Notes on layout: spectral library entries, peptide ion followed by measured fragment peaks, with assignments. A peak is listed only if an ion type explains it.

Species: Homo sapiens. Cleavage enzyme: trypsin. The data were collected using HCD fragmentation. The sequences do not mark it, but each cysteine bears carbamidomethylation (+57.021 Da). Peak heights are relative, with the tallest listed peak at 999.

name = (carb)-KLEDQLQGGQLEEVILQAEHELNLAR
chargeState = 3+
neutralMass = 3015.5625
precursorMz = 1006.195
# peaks
1. 175.119, int 201 = y(1)
2. 215.139, int 136 = int(LE-CO)
3. 242.149, int 205 = int(QL)
4. 243.134, int 117 = int(LE)
5. 244.092, int 92 = int(DQ)
6. 414.234, int 138 = b(3)
7. 426.737, int 138 = y(7)^2
8. 442.227, int 221 = int(LQAE)
9. 473.283, int 124 = y(4)
10. 512.235, int 132 = b(4)-NH3
11. 529.263, int 183 = b(4)
12. 586.370, int 207 = y(5)
13. 590.805, int 107 = y(10)^2
14. 647.354, int 217 = y(11)^2
15. 657.328, int 109 = b(5)
16. 703.889, int 156 = y(12)^2
17. 715.414, int 273 = y(6)
18. 753.386, int 104 = b(6)-NH3
19. 756.366, int 161 = b(13)^2
20. 770.404, int 188 = b(6)
21. 852.471, int 482 = y(7)
22. 881.433, int 138 = b(7)-NH3
23. 882.454, int 137 = y(15)^2
24. 898.464, int 170 = b(7)
25. 939.015, int 97 = y(16)^2
26. 981.515, int 360 = y(8)
27. 995.495, int 173 = b(9)-NH3
28. 1000.525, int 999 = prec-NH3^3
29. 1009.534, int 198 = b(18)-H2O^2
30. 1031.550, int 187 = y(18)^2
31. 1051.561, int 115 = y(19)-NH3^2
32. 1052.549, int 757 = y(9)
33. 1060.062, int 564 = y(19)^2
34. 1115.577, int 299 = y(20)-NH3^2
35. 1123.549, int 133 = b(10)-NH3
36. 1124.099, int 312 = y(20)^2
37. 1140.554, int 176 = b(10)
38. 1163.588, int 250 = y(10)-NH3
39. 1180.611, int 930 = y(10)
40. 1236.151, int 190 = y(22)-NH3^2
41. 1244.673, int 180 = y(22)^2
42. 1276.676, int 102 = y(11)-NH3
43. 1293.691, int 705 = y(11)
44. 1302.174, int 159 = y(23)^2
45. 1357.693, int 147 = y(24)-H2O^2
46. 1406.776, int 379 = y(12)
47. 1423.233, int 96 = y(25)^2
48. 1494.716, int 114 = b(13)-NH3
49. 1505.840, int 123 = y(13)
50. 1511.746, int 181 = b(13)
51. 1610.789, int 171 = b(14)
Confidence in the match: firm